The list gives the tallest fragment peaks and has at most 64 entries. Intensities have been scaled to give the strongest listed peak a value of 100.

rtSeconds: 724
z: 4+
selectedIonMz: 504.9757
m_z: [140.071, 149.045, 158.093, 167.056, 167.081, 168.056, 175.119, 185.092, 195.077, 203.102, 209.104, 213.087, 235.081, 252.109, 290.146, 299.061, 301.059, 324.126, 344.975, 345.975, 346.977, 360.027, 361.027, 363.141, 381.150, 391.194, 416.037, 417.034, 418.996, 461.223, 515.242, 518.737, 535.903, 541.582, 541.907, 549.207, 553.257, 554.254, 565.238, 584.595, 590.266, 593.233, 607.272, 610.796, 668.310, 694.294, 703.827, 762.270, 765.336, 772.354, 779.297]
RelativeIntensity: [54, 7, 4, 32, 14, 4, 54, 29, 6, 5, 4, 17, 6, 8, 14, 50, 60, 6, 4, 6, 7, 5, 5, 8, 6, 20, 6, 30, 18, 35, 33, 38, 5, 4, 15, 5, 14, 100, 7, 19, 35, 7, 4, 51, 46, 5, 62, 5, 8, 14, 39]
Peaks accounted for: 175.119 y1, 290.146 y2, 391.194 y3, 607.272 y5, 694.294 y6, 765.336 y7, 461.223 y8++, 518.737 y9++, 554.254 y10++, 610.796 y11++, 668.310 y12++, 703.827 y13++, 772.354 y14++, 515.242 y14+++, 553.257 y15+++, 158.093 y1-NH3, 252.109 y4-NH3++, 213.087 b2-H2O, 593.233 b5-H2O, 779.297 b7-H2O, 203.102 a2, 209.104 int(HA), 363.141 int(ENH-H2O), 381.150 int(ENH)
Suggested sequence: ETENHADLADRASSETDR
ID confidence: 99%
Modifications: none | Molecular formula: C78H125N27O36 | Precursor error: -2.2 ppm | Explained intensity: 57% | Bonds covered: 14 of 17 | Protein: RNA polymerase-binding transcription factor DksA (dksA, B8H0C0) | Taxon: Caulobacter vibrioides | Order not shown by the fragments: E1-E3, S14-E15

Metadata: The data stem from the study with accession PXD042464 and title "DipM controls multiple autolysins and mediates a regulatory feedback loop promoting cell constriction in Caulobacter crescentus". Sample source (organism): Caulobacter vibrioides. Conditions of this sample: strain: NA1000 derivative; material: cells; extract: anti-FLAG co-immunoprecipitation after formaldehyde crosslinking. Digested with trypsin. Acquisition details: instrument Q Exactive Plus, fragmentation HCD.